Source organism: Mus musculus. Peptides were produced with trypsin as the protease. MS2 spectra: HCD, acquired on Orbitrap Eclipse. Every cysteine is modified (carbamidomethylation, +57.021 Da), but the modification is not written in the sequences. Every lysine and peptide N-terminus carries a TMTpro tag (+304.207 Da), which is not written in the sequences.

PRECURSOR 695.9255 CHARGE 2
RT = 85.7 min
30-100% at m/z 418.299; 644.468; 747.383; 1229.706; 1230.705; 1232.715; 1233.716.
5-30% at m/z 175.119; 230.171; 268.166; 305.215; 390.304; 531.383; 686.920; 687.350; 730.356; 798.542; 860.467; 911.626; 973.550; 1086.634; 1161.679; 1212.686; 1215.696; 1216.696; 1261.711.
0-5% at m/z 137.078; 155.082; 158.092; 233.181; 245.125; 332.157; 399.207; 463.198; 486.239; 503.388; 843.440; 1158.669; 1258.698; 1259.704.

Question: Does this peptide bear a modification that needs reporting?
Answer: No, there is none to report.

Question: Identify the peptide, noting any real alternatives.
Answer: LILPGLMSSR
Match confidence: near certain, 99%
Other possibilities: none

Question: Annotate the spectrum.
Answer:
y1+	175.119
y7+	747.383
y8+	860.467
y9+	973.550
b1+	418.299
b2+	531.383
b3+	644.468
b5+	798.542
b6+	911.626
y1-NH3+	158.092
y2-NH3+	245.125
y3-NH3+	332.157
y4-NH3+	463.198
y7-NH3+	730.356
y8-NH3+	843.440
a1+	390.304
a2+	503.388
p-H2O++	686.920
int. PG	155.082
int. LPG	268.166
int. PGLM	399.207
int. PGLMS	486.239
whole tag	305.215